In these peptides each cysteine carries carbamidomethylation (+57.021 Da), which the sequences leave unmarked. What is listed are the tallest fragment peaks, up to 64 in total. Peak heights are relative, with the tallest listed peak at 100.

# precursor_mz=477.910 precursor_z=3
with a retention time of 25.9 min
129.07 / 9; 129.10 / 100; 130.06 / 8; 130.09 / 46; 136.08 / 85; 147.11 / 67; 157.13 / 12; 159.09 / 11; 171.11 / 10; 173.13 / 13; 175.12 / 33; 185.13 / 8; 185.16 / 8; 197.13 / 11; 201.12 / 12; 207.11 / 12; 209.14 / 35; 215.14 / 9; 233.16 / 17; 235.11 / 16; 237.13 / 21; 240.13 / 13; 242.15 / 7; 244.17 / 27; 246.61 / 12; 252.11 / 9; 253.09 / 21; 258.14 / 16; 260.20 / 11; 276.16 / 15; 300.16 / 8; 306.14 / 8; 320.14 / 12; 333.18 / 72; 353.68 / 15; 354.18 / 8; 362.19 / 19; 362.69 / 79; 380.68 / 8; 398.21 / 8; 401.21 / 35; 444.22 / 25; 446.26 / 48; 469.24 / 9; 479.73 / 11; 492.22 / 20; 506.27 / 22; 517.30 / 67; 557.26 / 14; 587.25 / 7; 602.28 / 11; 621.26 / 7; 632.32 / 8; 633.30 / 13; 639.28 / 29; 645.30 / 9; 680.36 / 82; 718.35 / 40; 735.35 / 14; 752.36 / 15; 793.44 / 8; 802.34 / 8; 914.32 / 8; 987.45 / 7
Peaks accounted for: y1-H2O = 129.10, immonium Y = 136.08, y6 = 680.36, y3 = 333.18, y5 = 517.30, y1 = 147.11, y4 = 446.26, y1-NH3 = 130.09, b5 = 639.28, b2 = 253.09, b4-H2O = 492.22, y2-H2O = 258.14, int(YA) = 235.11, y2 = 276.16, b6 = 752.36, int(YA-CO) = 207.11, int(AI-CO) = 157.13, b5 2+ = 320.14, b4-H2O 2+ = 246.61, int(IG) = 171.11, y7 = 793.44, int(AI) = 185.13, b5-H2O = 621.26, int(AIG) = 242.15
Top candidate: HN[Deamidated]KEEIYAIGEK 95%
Modified residues: deamidation on N2 | Calculated mass: 1430.7042 Da | Cleavages seen: 8 of 11 | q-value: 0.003 | Neutral mass: 1430.708 Da

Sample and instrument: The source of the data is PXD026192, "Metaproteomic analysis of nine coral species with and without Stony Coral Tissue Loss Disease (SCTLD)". Sample details: organism: Meandrina meandrites; material: coral nubbin (tissue with skeleton). The digestion used trypsin. Measurements were performed with Orbitrap Fusion Lumos as the instrument.